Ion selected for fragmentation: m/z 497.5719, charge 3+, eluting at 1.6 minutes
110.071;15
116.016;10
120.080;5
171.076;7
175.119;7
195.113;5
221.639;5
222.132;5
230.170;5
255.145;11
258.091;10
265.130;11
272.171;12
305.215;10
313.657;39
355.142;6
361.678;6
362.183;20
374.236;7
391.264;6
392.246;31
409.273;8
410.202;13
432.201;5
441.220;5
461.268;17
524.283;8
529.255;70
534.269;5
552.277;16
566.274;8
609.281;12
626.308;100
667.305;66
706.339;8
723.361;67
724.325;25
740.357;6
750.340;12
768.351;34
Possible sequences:
- (tmtpro)-SC(cam)DTPPPC(cam)PR	99%
Modifications: a TMTpro tag on the N-terminus, carbamidomethylation on C2 and carbamidomethylation on C8
Elemental formula: C55[13C]7H100N16[15N]2O20S2
Monoisotopic mass: 1489.6978 Da
Mass error: -2.6 ppm
Intensity explained: 79%
Backbone bonds with an ion: 9 of 9
Organism: Homo sapiens
Measured neutral mass: 1489.694 Da
Stretches of unproven order: none
Annotated peaks:
175.119 y1
195.113 PP internal
255.145 y2-17
258.091 PC(cam) internal
265.130 y4^2
272.171 y2
305.215 whole tag
313.657 y5^2
355.142 PPC(cam) internal
362.183 y6^2
392.246 b1
432.201 y3
524.283 a2
529.255 y4
534.269 b2-18
552.277 b2
609.281 y5-17
626.308 y5
667.305 b3
706.339 y6-17
723.361 y6
740.357 a4
750.340 b4-18
768.351 b4

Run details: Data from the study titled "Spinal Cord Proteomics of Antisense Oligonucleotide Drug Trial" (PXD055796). This one is from Homo sapiens. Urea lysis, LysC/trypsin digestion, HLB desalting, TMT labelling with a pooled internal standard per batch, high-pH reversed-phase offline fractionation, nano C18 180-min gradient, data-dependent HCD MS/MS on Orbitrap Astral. Sample conditions: run type: fraction series; material: spinal cord tissue; extract: high-pH reversed-phase peptide fraction; fraction: 43. The protein sample was treated with trypsin for digestion. The measurements used Orbitrap Astral as the mass spectrometer and HCD for fragmentation.